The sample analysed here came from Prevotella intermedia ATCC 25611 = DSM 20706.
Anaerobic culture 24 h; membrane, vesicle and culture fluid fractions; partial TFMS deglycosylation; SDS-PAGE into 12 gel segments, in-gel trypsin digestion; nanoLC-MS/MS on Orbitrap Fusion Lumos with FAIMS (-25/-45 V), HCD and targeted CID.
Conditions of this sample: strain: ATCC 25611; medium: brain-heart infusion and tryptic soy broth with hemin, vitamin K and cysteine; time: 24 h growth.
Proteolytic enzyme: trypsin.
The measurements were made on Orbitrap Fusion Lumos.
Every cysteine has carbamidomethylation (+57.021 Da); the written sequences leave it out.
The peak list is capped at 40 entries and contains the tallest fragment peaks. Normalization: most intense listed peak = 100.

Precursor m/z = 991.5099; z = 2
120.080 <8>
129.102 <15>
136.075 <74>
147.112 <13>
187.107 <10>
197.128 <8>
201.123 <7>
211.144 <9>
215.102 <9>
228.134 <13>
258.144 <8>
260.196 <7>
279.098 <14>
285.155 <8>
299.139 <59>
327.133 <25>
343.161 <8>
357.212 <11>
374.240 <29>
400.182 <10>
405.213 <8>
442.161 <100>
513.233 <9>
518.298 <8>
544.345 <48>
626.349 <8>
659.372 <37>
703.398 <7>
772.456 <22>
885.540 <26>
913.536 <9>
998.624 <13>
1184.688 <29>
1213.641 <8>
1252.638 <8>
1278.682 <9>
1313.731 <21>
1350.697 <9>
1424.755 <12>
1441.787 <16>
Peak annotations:
y1-H2O	129.102
immonium Y	136.075
y1	147.112
internal DV-CO	187.107
internal DV	215.102
internal VQ	228.134
y2	260.196
internal YD	279.098
internal GIN	285.155
a2	299.139
b2	327.133
internal DVQ	343.161
y3-NH3	357.212
y3	374.240
internal DGIN	400.182
b3	442.161
y5	544.345
y6	659.372
y7	772.456
y8	885.540
y9	998.624
y11	1184.688
y12	1313.731
y13-NH3	1424.755
y13	1441.787
Call: YYDVQEGEILIDGINIK
Confidence: 0.99
Modifications: none
Molecular formula: C90H140N20O30
Calculated mass: 1981.0044 Da
Matched intensity: 84%
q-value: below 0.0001
Observed mass: 1981.005 Da
Residues whose order the peaks leave open: G7-E8, G13-I14